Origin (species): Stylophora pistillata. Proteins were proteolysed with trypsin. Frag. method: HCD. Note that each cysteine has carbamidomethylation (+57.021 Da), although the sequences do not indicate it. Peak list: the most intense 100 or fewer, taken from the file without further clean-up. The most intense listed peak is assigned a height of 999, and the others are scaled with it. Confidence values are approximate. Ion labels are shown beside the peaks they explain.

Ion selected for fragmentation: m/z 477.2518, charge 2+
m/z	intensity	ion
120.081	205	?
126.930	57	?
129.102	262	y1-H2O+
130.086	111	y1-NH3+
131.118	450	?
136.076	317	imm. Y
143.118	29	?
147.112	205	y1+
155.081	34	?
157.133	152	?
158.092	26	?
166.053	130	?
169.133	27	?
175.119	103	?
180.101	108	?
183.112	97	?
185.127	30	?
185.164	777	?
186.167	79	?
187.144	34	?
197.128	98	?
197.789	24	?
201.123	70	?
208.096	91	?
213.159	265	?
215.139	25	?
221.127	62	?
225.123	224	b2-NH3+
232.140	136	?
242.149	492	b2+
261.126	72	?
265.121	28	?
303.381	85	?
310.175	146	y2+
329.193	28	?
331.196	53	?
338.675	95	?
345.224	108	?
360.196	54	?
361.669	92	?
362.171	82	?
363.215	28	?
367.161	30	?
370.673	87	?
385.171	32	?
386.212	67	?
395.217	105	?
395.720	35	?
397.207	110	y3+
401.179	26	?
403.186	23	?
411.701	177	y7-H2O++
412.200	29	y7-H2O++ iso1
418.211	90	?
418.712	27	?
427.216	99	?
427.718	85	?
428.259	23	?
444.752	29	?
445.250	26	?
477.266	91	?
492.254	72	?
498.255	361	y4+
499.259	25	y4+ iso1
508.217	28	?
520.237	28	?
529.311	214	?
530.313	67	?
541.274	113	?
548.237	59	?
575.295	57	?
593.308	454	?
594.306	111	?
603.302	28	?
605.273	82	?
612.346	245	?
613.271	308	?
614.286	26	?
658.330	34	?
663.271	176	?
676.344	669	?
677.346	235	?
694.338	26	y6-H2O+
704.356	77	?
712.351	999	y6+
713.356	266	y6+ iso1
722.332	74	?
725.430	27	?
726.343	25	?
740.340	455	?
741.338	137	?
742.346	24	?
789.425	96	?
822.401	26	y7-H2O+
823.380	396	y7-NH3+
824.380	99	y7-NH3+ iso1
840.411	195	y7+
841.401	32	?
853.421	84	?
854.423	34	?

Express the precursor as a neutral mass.
952.489 Da, obtained as 2 × (m/z − 1.00728).

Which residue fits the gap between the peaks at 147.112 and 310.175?
The separation is 163.063, consistent with tyrosine (Y) at residue mass 163.063.

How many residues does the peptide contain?
8 residues in total.

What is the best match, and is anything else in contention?
  LQVDTSYK | 99%

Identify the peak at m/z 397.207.
m/z 397.207 is labelled y3+, which refers to the last 3 residues (SYK), charge 1+.

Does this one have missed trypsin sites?
Count: 0.